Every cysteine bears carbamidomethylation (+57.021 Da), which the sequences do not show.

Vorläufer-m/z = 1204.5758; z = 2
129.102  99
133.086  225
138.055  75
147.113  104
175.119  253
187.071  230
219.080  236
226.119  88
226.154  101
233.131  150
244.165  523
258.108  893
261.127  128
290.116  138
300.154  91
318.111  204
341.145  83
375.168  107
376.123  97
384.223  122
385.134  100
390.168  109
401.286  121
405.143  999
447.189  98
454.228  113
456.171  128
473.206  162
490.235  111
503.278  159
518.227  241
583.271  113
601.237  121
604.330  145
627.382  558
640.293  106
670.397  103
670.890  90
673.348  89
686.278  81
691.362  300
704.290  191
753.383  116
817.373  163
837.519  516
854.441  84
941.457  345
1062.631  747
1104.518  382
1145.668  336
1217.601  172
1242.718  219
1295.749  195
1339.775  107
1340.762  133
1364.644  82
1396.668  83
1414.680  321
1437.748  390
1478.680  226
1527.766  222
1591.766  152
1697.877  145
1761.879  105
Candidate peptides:
* DAAM(+15.99)IEGLINM(+15.99)IYSYSTTGTPK: 0.99
Formula: C104H166N24O37S2 | Calculated monoisotopic mass: 2407.1287 Da | Matched intensity: 61% | Bond coverage: 17 of 21 | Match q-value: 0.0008
What each peak is: y(1)-H2O = 129.102; y(1) = 147.113; b(2) = 187.071; int. AM(+15.99) = 219.080; y(2)-H2O = 226.154; int. M(+15.99)I-CO = 233.131; y(2) = 244.165; b(3) = 258.108; int. M(+15.99)I = 261.127; int. AAM(+15.99) = 290.116; int. IEG = 300.154; b(4)-CH4SO = 341.145; int. INM(+15.99) = 375.168; y(4)-H2O = 384.223; int. M(+15.99)IE = 390.168; b(4) = 405.143; int. M(+15.99)IEG = 447.189; b(5)-CH4SO = 454.228; a(5) = 490.235; y(5) = 503.278; b(5) = 518.227; b(6)-CH4SO = 583.271; y(6) = 604.330; b(7)-CH4SO = 640.293; y(7)-H2O = 673.348; b(7)-H2O = 686.278; y(7) = 691.362; b(7) = 704.290; b(8) = 817.373; y(9) = 941.457; y(10) = 1104.518; y(11) = 1217.601; y(12) = 1364.644; y(13)-CH4SO = 1414.680; y(13) = 1478.680; y(14)-CH4SO = 1527.766; y(14) = 1591.766; y(16)-CH4SO = 1697.877; y(16) = 1761.879

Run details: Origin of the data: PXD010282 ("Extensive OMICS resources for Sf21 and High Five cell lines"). The study covers Spodoptera frugiperda and Trichoplusia ni. Conditions of this sample: strain: Sf21; material: cells; extract: tryptic peptides, high pH reversed-phase prefractionated; method: MaxQuant Andromeda peak list, HCD FTMS. Digestion protease: trypsin. The peak lists were processed by MaxQuant, which moves fragments of known charge to their 1+ m/z.